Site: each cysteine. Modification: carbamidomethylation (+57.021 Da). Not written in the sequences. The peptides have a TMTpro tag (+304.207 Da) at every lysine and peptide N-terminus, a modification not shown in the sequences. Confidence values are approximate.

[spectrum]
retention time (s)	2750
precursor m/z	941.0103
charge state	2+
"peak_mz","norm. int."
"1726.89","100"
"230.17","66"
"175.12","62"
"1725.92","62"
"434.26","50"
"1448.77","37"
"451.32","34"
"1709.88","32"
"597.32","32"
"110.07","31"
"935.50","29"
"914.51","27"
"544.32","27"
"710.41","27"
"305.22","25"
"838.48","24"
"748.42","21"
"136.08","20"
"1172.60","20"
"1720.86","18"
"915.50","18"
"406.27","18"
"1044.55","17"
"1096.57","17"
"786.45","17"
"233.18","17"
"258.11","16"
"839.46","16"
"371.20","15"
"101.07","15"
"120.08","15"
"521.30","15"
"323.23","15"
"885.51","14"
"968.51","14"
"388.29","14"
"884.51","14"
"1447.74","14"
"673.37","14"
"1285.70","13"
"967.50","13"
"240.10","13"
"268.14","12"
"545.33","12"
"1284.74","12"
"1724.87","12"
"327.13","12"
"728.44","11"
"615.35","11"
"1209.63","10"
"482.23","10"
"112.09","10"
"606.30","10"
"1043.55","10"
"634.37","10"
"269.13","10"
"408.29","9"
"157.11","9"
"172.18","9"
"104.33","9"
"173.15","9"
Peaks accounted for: 175.12 (y_1), 544.32 (y_4), 673.37 (y_5), 786.45 (y_6), 914.51 (y_7), 1043.55 (y_8), 434.26 (b_1), 597.32 (b_2), 710.41 (b_3), 967.50 (b_5), 157.11 (y_1-H2O), 406.27 (a_1), 101.07 (immonium Q), 112.09 (immonium R-NH3), 136.08 (immonium Y), 305.22 (cleaved tag), 968.51 (b_5 M+1)
ID: EYLQEQLEQLQR - 0.99
Modified residues: only the fixed ones; Precursor error: +5.1 ppm; Share of listed intensity explained: 31%; Cleavages seen: 9 of 11; Source protein: NF-kappa-B essential modulator (Ikbkg, O88522); Location: 320-331; Taxon: Mus musculus; Measured neutral mass: 1880.006 Da; Residues the ladder does not order: Q9-Q11

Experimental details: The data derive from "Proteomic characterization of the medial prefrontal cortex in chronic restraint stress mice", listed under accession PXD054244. The biological source of the sample is Mus musculus. Sample conditions: material: medial prefrontal cortex. Protease: trypsin. MS instrument: Orbitrap Fusion Lumos.